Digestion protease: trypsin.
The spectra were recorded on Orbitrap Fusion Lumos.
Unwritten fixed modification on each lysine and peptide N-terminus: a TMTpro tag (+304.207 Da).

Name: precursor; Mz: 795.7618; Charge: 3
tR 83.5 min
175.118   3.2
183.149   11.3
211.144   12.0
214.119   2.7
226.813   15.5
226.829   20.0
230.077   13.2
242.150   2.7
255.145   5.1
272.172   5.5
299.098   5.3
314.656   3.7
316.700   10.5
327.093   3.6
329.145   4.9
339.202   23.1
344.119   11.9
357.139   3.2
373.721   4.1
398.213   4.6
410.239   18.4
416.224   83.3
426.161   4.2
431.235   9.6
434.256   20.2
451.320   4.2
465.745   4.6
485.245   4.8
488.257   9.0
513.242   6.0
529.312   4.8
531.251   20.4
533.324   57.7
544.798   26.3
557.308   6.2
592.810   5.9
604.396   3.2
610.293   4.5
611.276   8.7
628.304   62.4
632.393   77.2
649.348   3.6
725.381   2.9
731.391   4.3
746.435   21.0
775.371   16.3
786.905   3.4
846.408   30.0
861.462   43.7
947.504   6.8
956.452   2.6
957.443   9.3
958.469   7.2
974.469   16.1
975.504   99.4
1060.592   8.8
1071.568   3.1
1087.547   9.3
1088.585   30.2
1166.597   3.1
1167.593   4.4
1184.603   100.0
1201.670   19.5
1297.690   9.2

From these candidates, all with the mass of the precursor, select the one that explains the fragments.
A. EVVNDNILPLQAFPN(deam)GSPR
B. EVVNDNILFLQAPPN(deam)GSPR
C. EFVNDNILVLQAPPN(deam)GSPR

Answer: A
Matched ions (b and y): 22 for A, 18 for B and 7 for C.

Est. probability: 0.99
Peaks accounted for: y(1) at 175.118 | internal LP-CO at 183.149 | internal LP at 211.144 | internal VN at 214.119 | internal ND at 230.077 | internal LQ at 242.150 | y(2)-NH3 at 255.145 | y(2) at 272.172 | y(6)^2 at 314.656 | internal VND at 329.145 | internal PLQ at 339.202 | internal NDN at 344.119 | internal PN(deam)GS at 357.139 | y(4)-H2O at 398.213 | internal PLQA at 410.239 | y(4) at 416.224 | b(1) at 434.256 | y(5)-H2O at 513.242 | y(5) at 531.251 | b(2) at 533.324 | internal PLQAF at 557.308 | y(11)^2 at 592.810 | a(3) at 604.396 | y(6)-H2O at 610.293 | y(6)-NH3 at 611.276 | y(6) at 628.304 | b(3) at 632.393 | y(12)^2 at 649.348 | b(4) at 746.435 | y(7) at 775.371 | y(8) at 846.408 | b(5) at 861.462 | a(6) at 947.504 | y(9)-H2O at 956.452 | y(9)-NH3 at 957.443 | b(6)-NH3 at 958.469 | y(9) at 974.469 | b(6) at 975.504 | a(7) at 1060.592 | b(7)-NH3 at 1071.568 | y(10) at 1087.547 | b(7) at 1088.585 | y(11)-H2O at 1166.597 | y(11)-H2O isotope at 1167.593 | y(11) at 1184.603 | b(8) at 1201.670 | y(12) at 1297.690